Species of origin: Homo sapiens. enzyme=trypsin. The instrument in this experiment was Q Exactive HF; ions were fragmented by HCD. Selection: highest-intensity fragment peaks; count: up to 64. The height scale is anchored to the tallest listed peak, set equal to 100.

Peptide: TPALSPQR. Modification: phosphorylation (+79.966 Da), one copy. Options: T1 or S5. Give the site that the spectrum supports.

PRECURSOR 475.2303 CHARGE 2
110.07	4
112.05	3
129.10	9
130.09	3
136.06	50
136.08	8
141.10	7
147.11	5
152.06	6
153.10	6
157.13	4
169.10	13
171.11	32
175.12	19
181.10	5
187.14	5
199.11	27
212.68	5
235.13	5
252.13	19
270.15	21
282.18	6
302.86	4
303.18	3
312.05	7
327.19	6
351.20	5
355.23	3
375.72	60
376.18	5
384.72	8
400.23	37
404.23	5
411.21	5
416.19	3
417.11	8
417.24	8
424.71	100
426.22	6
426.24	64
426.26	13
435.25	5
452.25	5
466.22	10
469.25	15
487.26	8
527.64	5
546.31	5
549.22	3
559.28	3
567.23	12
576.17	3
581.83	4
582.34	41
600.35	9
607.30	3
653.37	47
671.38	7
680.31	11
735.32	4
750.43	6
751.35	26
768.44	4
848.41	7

The evidence from b_2 at 199.11, y_7 2+ at 424.71 and y_6 at 751.35 fits S5 and not T1. The site turns out to be S5: TPALS(ph)PQR.

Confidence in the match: almost certain, 99%
Matched peaks: {"424.71": "y_7 2+", "426.24": "precursor-H3PO4 2+", "375.72": "y_7-H3PO4 2+", "653.37": "y_6-H3PO4", "582.34": "y_5-H3PO4", "400.23": "y_3", "171.11": "a_2", "199.11": "b_2", "751.35": "y_6", "270.15": "b_3", "175.12": "y_1", "252.13": "b_3-H2O", "469.25": "y_4-H3PO4", "169.10": "PA internal", "567.23": "y_4", "680.31": "y_5", "466.22": "precursor-H2O 2+", "848.41": "y_7", "141.10": "PA-CO internal", "327.19": "y_6-H3PO4 2+", "282.18": "PAL internal", "750.43": "y_7-H3PO4", "452.25": "b_5-H3PO4", "181.10": "b_2-H2O", "376.18": "y_6 2+", "235.13": "y_4-H3PO4 2+", "303.18": "y_2", "416.19": "y_7-NH3 2+", "549.22": "y_4-H2O"}